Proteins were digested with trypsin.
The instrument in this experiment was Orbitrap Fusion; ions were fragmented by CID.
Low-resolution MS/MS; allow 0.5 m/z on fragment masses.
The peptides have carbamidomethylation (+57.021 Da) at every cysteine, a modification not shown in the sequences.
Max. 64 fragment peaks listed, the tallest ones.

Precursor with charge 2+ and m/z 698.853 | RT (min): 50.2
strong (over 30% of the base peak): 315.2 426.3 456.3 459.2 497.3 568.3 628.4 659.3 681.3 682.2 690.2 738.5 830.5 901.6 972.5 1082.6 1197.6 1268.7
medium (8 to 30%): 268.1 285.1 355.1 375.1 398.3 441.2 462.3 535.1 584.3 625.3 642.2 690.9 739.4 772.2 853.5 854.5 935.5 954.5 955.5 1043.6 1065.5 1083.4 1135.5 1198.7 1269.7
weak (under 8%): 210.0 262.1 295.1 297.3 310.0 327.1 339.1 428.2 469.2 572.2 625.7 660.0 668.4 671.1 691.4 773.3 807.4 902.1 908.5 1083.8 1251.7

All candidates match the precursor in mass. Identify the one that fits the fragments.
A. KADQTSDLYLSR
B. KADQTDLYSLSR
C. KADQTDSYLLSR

KADQTDLYSLSR, choice B.

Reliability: 99%
Identified fragments: parent-H2O^2+ (690.2) | y6 (738.5) | y9 (1082.6) | b10^2+ (568.3) | y11 (1268.7) | y10 (1197.6) | b6 (659.3) | b4-NH3 (426.3) | b3 (315.2) | y5 (625.3) | y8 (954.5) | y4 (462.3) | y7 (853.5) | y6 isotope (739.4) | y10 isotope (1198.7) | y11 isotope (1269.7) | y9 isotope (1083.4) | b8 (935.5) | y3 (375.1) | y9-NH3 (1065.5) | y7 isotope (854.5) | b10 (1135.5) | y2 (262.1) | b3-H2O (297.3) | y11-NH3 (1251.7)